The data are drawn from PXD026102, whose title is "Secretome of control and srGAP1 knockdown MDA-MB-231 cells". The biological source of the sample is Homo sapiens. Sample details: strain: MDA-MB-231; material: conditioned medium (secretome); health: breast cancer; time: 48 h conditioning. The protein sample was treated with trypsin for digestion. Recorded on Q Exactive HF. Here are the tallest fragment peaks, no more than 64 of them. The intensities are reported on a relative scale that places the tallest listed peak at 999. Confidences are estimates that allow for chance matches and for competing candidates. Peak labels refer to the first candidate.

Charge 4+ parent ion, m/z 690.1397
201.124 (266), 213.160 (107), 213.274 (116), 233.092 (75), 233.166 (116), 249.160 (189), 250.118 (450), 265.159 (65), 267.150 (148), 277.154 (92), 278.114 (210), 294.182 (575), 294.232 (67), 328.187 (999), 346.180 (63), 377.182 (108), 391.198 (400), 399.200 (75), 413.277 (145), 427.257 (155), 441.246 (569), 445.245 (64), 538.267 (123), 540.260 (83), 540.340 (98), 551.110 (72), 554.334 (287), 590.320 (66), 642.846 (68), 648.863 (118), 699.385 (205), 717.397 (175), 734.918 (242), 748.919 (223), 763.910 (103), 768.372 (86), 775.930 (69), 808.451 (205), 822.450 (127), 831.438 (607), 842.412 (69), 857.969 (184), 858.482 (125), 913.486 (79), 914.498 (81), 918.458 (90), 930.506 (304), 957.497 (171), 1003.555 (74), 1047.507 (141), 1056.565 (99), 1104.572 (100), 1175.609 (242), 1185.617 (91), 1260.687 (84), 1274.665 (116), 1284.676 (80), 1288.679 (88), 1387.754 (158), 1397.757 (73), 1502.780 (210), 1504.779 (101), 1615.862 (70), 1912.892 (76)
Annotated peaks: 201.124 is internal TV; 213.160 is b2+; 250.118 is internal NY-CO; 277.154 is y2-NH3+; 278.114 is internal NY; 294.182 is y2+; 328.187 is b3+; 377.182 is internal VNY; 391.198 is internal NYI; 427.257 is internal VDLV; 441.246 is y3+; 538.267 is internal NYIF; 540.340 is b5+; 554.334 is y4+; 648.863 is b11++; 699.385 is b12++; 717.397 is y5+; 748.919 is b13++; 822.450 is b14++; 831.438 is y6+; 857.969 is b15++; 913.486 is y7-NH3+; 930.506 is y7+; 1397.757 is b12+
What it could be: {"IVDLVKELDRDTVFALVNYIFFK": "almost certain, 99%"}
Mods: none | Theoretical neutral mass: 2756.5153 Da | Mass error: +5.2 ppm | Bond coverage: 14 of 22 | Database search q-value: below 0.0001 | Organism: Homo sapiens | Order not shown by the fragments: I1-V2, L4-V5, K6-D11, F22-K23